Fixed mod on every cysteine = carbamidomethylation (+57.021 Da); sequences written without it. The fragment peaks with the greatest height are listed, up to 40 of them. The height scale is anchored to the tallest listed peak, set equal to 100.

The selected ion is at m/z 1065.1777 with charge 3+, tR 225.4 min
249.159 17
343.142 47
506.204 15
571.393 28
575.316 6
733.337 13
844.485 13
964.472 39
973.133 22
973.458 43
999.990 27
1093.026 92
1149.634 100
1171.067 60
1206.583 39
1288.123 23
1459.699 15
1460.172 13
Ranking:
  YLPNMYAGVWAGSMCLTEPHAGTDLGIIR	90%
PTMs: only the fixed ones; Elemental formula: C142H217N37O41S3; Calculated monoisotopic mass: 3192.5195 Da; Precursor error: -2.6 ppm; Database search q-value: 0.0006
Assigned peaks: 1149.63 -> y11, 1093.03 -> y20 2+, 1171.07 -> y22 2+, 343.14 -> internal-PNM, 964.47 -> y18 2+, 1206.58 -> y23 2+, 571.39 -> y5, 999.99 -> y19 2+, 1288.12 -> y24 2+, 973.13 -> y27 3+, 249.16 -> a2, 506.20 -> internal-PNMY, 844.49 -> y8, 575.32 -> y11 2+

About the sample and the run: The sample was obtained from Pseudomonas putida KT2440. Experimental condition: strain: PaW85 (KT2440 isogenic); material: whole cells; genotype: truA deletion; medium: M9 glucose + casamino acids; time: mid-log phase. The protease here was trypsin. Data were collected on LTQ Orbitrap XL.